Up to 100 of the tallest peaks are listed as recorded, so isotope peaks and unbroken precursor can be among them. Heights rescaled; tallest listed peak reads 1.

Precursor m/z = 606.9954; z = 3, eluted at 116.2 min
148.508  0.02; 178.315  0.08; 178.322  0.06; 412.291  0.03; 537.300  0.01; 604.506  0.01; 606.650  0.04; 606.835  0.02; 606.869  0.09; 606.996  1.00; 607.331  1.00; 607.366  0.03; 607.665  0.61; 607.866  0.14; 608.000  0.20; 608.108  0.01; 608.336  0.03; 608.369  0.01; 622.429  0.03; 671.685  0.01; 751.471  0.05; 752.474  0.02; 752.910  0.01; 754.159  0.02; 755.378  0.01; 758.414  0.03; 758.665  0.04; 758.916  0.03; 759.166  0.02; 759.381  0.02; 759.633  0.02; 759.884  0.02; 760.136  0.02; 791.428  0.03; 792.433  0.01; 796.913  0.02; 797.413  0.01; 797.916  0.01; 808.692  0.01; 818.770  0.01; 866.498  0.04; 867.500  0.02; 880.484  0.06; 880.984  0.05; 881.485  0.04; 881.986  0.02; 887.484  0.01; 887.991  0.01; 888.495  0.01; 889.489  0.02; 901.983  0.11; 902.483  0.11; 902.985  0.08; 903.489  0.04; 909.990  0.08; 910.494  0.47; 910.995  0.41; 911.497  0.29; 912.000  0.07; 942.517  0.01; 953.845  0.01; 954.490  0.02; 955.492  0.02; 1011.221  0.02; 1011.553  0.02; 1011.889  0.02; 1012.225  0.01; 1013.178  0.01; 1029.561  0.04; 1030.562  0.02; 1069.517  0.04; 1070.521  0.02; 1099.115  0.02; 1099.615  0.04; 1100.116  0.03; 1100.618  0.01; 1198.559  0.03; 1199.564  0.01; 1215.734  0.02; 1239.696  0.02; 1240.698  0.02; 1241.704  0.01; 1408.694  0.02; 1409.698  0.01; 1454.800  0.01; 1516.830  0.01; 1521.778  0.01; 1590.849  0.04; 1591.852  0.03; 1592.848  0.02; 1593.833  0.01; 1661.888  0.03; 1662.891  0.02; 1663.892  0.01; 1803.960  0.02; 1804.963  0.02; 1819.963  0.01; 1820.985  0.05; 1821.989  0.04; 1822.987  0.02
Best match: LPALIPEDYLPDVHAR
Chance of being right: 99%
Calculated monoisotopic mass: 1817.9676 Da
Intensity explained: 54%
Bond coverage: 10 of 15
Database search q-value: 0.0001
Neutral mass: 1817.964 Da
Order taken from the database: L1-P2, I5-P6, L10-P11, D12-H14
Labelled peaks: parent^3 (607.00), parent^3 13C (607.33), parent^3 13C2 (607.67), parent^3 13C3 (608.00), parent^2 (909.99), c7 (751.47), z9 (1069.52), c14 (1590.85), c9 (1029.56), c8 (866.50), z7 (791.43), z10 (1198.56), c15 (1661.89), c4 (412.29), c6 (622.43), c14 13C (1591.85), z8 (954.49), c11 (1239.70), z9+H (1070.52), z14^2 (796.91), c7 13C (752.47), z12 (1408.69), c11 13C (1240.70), c9 13C (1030.56), c14 13C2 (1592.85), c8 13C (867.50), c15 13C (1662.89), z8 13C (955.49), z12+H (1409.70), z10+H (1199.56), z14^2 13C2 (797.92), z7+H (792.43), c15 13C2 (1663.89), z13 (1521.78), z14^2 13C (797.41), c11 13C2 (1241.70), z14+H (1593.83)

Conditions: Sample conditions: organism: Homo sapiens; method: Orbitrap Fusion Lumos, trypsin digest, EThcD. The protease used was trypsin. Fragmented by EThcD.